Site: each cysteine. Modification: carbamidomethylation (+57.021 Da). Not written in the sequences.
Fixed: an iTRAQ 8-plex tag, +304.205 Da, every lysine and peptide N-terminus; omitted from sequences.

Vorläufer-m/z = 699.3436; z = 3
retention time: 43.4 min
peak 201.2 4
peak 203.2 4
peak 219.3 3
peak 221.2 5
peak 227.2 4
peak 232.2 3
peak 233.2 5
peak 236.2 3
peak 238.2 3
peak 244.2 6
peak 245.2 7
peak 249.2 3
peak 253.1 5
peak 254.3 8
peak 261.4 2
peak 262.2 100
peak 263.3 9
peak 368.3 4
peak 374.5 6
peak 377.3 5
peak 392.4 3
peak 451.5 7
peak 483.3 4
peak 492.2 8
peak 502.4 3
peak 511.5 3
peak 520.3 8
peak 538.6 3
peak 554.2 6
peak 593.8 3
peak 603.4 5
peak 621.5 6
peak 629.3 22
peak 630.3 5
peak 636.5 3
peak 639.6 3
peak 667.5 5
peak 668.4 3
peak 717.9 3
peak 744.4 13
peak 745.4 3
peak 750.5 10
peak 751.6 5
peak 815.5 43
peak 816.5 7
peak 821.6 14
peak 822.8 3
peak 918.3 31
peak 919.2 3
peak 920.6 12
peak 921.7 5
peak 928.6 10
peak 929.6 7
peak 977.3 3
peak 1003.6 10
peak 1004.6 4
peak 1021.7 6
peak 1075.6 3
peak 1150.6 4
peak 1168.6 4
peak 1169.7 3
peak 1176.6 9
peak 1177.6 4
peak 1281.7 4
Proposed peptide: SQTEAVTFLAN(+0.98)HDDSR 98%
Mods: deamidation on N11
Molecular formula: C81[13C]7H138N25[15N]O33
Monoisotopic mass: 2095.0125 Da
Error: -1.7 ppm
Cleavages seen: 14 of 15
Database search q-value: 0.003
From protein: DNA polymerase delta interacting protein 2 (Poldip2, A0A8I6A984)
Neutral mass: 2095.009 Da
Identified fragments:
ion	m/z
y(2)-H2O+	244.2
y(2)-NH3+	245.2
y(2)+	262.2
y(3)+	377.3
b(1)+	392.4
y(4)+	492.2
b(2)-H2O+	502.4
b(2)+	520.3
b(3)-H2O+	603.4
b(3)+	621.5
y(5)+	629.3
y(5)+ iso1	630.3
y(6)+	744.4
y(6)+ iso1	745.4
b(4)+	750.5
b(4)+ iso1	751.6
y(7)+	815.5
y(7)+ iso1	816.5
b(5)+	821.6
b(5)+ iso1	822.8
b(14)++	918.3
b(6)+	920.6
b(6)+ iso1	921.7
y(8)+	928.6
y(8)+ iso1	929.6
b(7)-H2O+	1003.6
b(7)+	1021.7
y(9)+	1075.6
b(8)+	1168.6
b(8)+ iso1	1169.7
y(10)+	1176.6
y(10)+ iso1	1177.6
b(9)+	1281.7

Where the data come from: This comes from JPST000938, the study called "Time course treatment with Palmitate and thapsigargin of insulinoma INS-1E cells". Sample organism: Rattus rattus. Conditions of this sample: material: INS-1E insulinoma cells; strain: INS-1E. Protease used: trypsin. The spectra come from LTQ Orbitrap Velos, and fragmentation was by CID. Fragment m/z values are accurate only to about 0.5.